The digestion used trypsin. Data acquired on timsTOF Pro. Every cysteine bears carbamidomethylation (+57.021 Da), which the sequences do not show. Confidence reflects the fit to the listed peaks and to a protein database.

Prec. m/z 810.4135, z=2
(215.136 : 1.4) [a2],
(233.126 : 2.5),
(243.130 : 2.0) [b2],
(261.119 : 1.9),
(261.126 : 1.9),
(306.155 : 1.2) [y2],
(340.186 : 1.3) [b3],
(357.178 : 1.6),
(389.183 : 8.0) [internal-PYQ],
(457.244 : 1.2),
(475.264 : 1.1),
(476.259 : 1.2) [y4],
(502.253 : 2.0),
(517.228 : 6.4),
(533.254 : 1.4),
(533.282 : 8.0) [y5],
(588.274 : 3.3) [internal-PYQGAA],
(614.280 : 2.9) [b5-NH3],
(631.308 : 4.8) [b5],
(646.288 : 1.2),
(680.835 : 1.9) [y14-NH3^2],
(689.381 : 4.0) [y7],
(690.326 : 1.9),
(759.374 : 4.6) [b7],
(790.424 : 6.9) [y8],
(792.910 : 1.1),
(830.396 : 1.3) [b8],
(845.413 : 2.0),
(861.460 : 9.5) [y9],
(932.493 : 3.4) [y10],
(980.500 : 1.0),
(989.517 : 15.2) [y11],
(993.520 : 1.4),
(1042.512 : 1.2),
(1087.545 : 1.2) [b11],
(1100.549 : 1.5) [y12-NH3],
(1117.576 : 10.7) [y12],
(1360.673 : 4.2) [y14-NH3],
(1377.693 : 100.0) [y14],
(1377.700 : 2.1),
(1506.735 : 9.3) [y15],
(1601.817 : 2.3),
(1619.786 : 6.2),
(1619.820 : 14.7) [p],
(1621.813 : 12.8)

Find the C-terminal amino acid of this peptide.
That is arginine (R).

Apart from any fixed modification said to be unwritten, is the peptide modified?
No modifications to list.

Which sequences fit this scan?
1. IEPYQGAATGVGGIMR	confident, 99%

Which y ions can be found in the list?
y2, y4, y5, y7, y8, y9, y10, y11, y12, y14 and y15.

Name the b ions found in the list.
b2, b3, b5, b7, b8 and b11.

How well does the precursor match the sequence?
A theoretical m/z of 810.4141 puts the error at -0.8 ppm.

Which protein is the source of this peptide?
Phosphoribosylformylglycinamidine synthase subunit PurL (purL, Q9A5F0), residues 104 to 119.